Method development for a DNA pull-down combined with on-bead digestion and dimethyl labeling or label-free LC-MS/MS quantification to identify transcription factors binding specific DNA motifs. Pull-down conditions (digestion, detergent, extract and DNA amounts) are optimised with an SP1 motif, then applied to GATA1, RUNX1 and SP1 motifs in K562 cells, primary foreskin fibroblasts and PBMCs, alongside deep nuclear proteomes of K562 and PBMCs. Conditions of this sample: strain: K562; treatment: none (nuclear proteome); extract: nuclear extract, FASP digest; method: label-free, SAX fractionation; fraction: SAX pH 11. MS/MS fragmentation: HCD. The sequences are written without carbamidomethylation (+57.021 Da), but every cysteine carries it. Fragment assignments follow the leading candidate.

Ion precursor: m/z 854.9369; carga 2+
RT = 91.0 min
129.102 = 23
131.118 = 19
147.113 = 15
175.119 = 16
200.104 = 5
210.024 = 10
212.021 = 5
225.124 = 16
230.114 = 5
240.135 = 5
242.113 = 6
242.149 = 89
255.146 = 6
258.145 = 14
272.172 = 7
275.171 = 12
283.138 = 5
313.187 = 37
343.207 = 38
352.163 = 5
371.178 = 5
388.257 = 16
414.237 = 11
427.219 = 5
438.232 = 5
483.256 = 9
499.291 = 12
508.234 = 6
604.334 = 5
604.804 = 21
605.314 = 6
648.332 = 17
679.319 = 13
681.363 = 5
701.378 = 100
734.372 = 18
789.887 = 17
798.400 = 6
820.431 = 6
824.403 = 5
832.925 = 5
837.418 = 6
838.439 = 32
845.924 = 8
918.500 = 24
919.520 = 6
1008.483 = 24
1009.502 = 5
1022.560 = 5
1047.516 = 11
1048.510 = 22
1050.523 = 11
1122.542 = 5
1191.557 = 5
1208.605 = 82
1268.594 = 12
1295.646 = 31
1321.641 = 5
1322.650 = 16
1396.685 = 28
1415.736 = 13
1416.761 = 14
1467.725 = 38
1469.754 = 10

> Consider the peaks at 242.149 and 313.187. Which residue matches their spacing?
Gap 71.038: alanine (A), residue mass 71.037.

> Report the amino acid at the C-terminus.
K, that is, lysine.

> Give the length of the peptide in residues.
A total of 15 residues.

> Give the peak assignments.
129.102: y1-18
147.113: y1
200.104: internal-QA
225.124: b2-17
242.149: b2
258.145: y2-17
275.171: y2
313.187: b3
371.178: internal-PCL
388.257: y3
414.237: b4
427.219: internal-PTDL
483.256: b5-18
508.234: internal-PCLH
604.334: y5
604.804: y10^2
648.332: y11^2
701.378: y6
734.372: y13^2
789.887: y14-17^2
798.400: y14^2
820.431: y7-18
838.439: y7
845.924: p-18^2
1008.483: b9
1208.605: y10
1295.646: y11
1321.641: b12
1396.685: y12
1467.725: y13

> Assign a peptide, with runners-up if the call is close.
IQATSPCLHPTDLQK
Conf.: confident, 99%

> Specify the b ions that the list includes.
b2, b3, b4, b9 and b12.

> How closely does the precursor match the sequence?
Theoretical m/z = 854.9380, thus error = -1.3 ppm.